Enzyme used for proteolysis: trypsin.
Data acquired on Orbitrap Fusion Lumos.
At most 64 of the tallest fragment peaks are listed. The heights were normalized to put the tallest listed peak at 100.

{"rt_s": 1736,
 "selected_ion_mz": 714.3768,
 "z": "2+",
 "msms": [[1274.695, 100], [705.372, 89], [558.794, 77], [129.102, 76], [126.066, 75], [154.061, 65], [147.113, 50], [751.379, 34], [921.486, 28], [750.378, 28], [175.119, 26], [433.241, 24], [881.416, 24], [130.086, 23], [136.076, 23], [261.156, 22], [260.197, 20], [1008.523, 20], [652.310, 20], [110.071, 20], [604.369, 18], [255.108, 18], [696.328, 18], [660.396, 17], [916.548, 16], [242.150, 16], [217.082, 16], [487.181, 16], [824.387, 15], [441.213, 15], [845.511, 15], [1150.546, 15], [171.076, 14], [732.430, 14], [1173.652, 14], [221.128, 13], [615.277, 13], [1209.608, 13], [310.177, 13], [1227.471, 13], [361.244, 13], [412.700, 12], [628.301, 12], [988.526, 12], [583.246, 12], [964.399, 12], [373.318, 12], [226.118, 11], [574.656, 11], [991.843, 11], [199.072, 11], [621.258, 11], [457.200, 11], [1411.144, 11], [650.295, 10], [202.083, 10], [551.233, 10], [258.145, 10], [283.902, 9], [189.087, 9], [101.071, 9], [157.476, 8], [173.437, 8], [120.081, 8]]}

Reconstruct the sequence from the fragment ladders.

Precursor m/z 714.3768 at 2+ works out to 1426.739 Da neutral mass.

Start at 19.018 (water plus a proton) and follow the y series from the C-terminus:
y1 147.113: +128.095 = K
y2 260.197: +113.084 = L/I
y3 361.244: +101.047 = T
y 604.369: +243.125 = a gap that fits D + K, or R + S (order open)
y 732.430: +128.061 = Q
y 845.511: +113.081 = L/I
y 916.548: +71.037 = A
y 1173.652: +257.104 = a gap that fits A + W, or E + Q (order open)
y 1274.695: +101.043 = T
The whole peptide (MH+) lies 153.05 above the last y ion, matching H(+15.99)

From the N-terminus, the b series, with one proton (1.007) as its origin:
b 255.108: +254.101 = residues not identified by this step
b 583.246: +328.138 = residues not identified by this step
b 696.328: +113.082 = L/I
b 824.387: +128.059 = Q
b 881.416: +57.029 = G

b 881.416 plus y 361.244 differs from the neutral mass plus two protons by 186.09 = a gap that fits W, or S + V (order open)

Combined: H[Oxidation]T<257.104>ALQG<186.09>TLK. These steps give only the mass of each gap. L = Leu or Ile.

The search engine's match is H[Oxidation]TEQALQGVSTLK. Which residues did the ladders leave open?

257.104 = EQ (calculated 257.101)
186.09 = VS (calculated 186.100)
The whole peptide comes to 1426.742 Da, against 1426.739 measured.

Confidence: strong, 90%
Interpreted peaks:
ion	m/z
y12	1274.695
parent-H2O(2+)	705.372
y1-H2O	129.102
a1	126.066
y1	147.113
b8	881.416
y1-NH3	130.086
y2	260.197
immonium H	110.071
y6	604.369
b2	255.108
b6	696.328
y9	916.548
int. LQ	242.150
b7	824.387
b8(2+)	441.213
y8	845.511
b11-H2O	1150.546
int. ST-H2O	171.076
y7	732.430
y11	1173.652
y3	361.244
b7(2+)	412.700
b5	583.246
int. ST	189.087
immonium Q	101.071